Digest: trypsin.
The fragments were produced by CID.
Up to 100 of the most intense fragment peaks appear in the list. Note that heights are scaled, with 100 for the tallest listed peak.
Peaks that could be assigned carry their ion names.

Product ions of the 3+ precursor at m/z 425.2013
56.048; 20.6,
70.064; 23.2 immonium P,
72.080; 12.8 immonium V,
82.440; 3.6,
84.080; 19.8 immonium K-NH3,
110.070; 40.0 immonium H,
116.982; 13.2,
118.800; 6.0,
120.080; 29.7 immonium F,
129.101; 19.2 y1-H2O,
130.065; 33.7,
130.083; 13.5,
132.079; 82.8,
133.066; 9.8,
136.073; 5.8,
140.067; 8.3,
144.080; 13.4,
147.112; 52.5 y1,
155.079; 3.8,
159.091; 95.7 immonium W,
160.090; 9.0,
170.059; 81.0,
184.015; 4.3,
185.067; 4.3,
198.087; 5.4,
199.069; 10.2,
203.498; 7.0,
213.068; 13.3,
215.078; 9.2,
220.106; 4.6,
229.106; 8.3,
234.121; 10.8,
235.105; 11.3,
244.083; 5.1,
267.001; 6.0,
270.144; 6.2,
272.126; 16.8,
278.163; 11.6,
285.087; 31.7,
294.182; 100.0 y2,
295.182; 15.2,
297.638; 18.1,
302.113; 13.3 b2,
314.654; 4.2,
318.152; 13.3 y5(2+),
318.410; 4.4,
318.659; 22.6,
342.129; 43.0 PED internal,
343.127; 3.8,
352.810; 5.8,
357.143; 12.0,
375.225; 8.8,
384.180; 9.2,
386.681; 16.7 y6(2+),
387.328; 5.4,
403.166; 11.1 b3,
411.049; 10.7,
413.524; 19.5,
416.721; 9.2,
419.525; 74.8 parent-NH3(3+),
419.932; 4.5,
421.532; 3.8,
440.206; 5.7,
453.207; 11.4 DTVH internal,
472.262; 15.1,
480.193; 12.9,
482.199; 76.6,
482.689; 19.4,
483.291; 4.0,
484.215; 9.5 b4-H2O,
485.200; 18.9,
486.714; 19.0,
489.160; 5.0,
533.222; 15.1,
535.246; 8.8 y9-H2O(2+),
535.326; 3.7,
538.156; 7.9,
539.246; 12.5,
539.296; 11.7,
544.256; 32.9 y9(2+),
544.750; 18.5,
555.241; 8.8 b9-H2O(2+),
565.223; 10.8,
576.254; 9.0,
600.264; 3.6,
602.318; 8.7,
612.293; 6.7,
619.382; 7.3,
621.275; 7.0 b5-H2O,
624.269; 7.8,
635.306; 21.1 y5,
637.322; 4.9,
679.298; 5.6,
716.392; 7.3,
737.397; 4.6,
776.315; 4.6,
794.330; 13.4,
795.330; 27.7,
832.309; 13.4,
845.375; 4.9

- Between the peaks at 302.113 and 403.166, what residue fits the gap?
  Observed difference: 101.053. Matching residue: threonine (T). Residue mass: 101.048.

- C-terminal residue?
  Lysine [K].

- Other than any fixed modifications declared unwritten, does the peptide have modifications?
  None to report.

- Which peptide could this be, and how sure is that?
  {"WDTVHPEDFK": "high"}

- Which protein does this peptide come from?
  Sulfatase N-terminal domain-containing protein (C439_12554, M0IST6), residues 121 to 130 (shared; other genes: 1).